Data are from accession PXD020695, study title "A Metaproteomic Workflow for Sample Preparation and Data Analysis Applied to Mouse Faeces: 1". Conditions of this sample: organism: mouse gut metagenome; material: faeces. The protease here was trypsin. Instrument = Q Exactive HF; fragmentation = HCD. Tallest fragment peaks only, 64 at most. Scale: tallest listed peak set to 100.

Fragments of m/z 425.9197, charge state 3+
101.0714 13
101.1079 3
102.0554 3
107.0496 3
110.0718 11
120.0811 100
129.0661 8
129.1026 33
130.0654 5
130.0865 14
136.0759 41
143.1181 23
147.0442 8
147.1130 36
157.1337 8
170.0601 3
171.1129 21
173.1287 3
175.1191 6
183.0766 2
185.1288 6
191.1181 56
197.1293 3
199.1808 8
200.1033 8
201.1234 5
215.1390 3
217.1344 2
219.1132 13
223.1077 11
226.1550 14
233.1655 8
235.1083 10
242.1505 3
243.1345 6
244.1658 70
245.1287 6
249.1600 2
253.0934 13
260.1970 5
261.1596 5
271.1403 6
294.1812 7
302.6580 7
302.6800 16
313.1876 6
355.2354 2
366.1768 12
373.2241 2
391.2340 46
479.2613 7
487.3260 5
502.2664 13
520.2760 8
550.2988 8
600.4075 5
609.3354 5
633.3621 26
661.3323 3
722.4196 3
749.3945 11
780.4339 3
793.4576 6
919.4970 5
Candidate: LGIAQAILHN(+0.98)PK (confident, 98%)
PTMs: deamidation on N10
Error: +2.0 ppm
Matched intensity: 35%
Bonds covered: 7 of 11
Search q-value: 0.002
Peak labels:
y1: 147.11
y2: 244.17
y5: 609.34
y6: 722.42
y7: 793.46
b2: 171.11
b4: 355.24
y1-H2O: 129.10
y1-NH3: 130.09
y2-H2O: 226.16
a2: 143.12
internal-GIA: 242.15
internal-AQA: 271.14
internal-IAQ: 313.19
internal-LHN(+0.98): 366.18
internal-ILHN(+0.98): 479.26
immonium Q: 101.07
immonium K: 101.11
immonium H: 110.07